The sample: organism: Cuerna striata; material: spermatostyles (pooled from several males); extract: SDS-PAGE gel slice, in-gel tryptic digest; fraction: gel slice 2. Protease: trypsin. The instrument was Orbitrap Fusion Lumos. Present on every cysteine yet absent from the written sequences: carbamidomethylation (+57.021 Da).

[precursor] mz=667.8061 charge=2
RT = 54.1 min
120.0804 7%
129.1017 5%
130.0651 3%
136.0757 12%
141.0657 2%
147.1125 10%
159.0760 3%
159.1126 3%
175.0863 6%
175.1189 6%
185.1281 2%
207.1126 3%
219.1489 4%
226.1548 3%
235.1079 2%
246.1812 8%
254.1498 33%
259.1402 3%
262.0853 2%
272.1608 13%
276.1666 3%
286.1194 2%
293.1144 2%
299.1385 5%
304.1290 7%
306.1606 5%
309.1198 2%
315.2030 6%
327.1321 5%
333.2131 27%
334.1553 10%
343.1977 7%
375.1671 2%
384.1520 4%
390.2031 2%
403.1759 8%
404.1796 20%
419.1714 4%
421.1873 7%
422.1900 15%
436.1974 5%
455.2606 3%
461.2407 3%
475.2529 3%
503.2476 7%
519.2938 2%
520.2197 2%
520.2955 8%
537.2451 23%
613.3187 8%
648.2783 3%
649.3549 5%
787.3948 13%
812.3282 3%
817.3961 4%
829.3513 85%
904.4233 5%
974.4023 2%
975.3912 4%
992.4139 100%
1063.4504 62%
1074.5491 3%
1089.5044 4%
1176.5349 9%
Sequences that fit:
* GTLAYYETCTR - near certain, 99%
PTMs: only the fixed ones
Molecular formula: C57H87N15O20S
Explained intensity: 65%
Source protein: GH18 domain-containing protein (g.25228, A0A1B6GPN3)
Protein positions: 11-21
Residues whose order the peaks leave open: G1-T2, Y6-E7
Fragment matches: y_7 = 992.4139, y_6 = 829.3513, y_8 = 1063.4504, b_3-H2O = 254.1498, y_4 = 537.2451, b_3 = 272.1608, imm(Y) = 136.0757, y_9 = 1176.5349, b_4 = 343.1977, y_1 = 175.1189, a_4 = 315.2030, internal YY = 327.1321, internal YY-CO = 299.1385, y_3 = 436.1974, y_3-NH3 = 419.1714, y_7-NH3 = 975.3912, internal AY-CO = 207.1126, b_2 = 159.0760, y_5-H2O = 648.2783, y_2-NH3 = 259.1402, y_6-NH3 = 812.3282, y_2 = 276.1666, y_7-H2O = 974.4023, internal LA = 185.1281, y_4-NH3 = 520.2197, b_2-H2O = 141.0657, internal AY = 235.1079, internal TC = 262.0853, internal YE = 293.1144